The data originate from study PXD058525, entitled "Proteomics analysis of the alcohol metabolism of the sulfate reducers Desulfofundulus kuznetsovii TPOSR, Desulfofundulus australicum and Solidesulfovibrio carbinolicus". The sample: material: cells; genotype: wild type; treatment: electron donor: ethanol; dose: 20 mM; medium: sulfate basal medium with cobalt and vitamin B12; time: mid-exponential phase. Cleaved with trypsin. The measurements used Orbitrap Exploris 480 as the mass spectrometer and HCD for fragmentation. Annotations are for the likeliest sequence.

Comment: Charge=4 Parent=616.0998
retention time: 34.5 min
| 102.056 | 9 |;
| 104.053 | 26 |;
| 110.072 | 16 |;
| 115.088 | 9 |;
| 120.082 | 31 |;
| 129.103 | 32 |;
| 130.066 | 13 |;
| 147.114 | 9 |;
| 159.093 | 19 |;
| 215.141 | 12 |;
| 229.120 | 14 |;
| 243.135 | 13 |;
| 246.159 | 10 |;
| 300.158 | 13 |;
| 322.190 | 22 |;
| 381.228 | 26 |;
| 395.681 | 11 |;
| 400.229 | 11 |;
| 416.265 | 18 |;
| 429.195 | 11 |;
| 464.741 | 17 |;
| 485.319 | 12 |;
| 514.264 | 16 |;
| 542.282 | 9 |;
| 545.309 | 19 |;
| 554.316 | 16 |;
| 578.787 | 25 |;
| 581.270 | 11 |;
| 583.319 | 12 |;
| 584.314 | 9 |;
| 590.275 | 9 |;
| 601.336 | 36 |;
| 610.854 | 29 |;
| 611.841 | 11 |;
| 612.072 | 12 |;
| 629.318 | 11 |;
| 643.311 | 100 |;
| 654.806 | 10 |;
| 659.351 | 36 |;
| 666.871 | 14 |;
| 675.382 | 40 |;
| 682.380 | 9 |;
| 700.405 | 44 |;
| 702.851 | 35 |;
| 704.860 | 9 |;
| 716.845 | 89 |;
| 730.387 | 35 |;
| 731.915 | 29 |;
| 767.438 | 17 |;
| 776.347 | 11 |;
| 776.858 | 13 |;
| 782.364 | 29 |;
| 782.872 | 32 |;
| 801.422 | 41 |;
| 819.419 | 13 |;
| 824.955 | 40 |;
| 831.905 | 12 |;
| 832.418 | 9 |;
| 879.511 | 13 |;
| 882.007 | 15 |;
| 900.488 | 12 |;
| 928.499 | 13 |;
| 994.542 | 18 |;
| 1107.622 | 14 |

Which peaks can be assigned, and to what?
* 700.405 = b7
* 675.382 = y12++
* 824.955 = y15++
* 601.336 = b6
* 129.103 = y1-H2O
* 731.915 = y13++
* 610.854 = y11++
* 381.228 = y3
* 545.309 = y10-H2O++
* 994.542 = y9
* 767.438 = y14++
* 554.316 = y10++
* 110.072 = H immonium
* 1107.622 = y10
* 666.871 = y12-NH3++
* 300.158 = LDA internal
* 879.511 = y8
* 583.319 = b6-H2O
* 611.841 = prec-NH3++++
* 147.114 = y1
* 102.056 = E immonium
* 584.314 = b6-NH3

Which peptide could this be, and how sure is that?
#1 TKQATAVLDALELLDGEKIAPHK [99%]
Likely also present: AHHFGHQLVEEFMVAANEAVAR, charge 4, m/z 616.56; its peaks: y2 246.159, y4 416.265, y6 659.351, y7 730.387, y8 801.422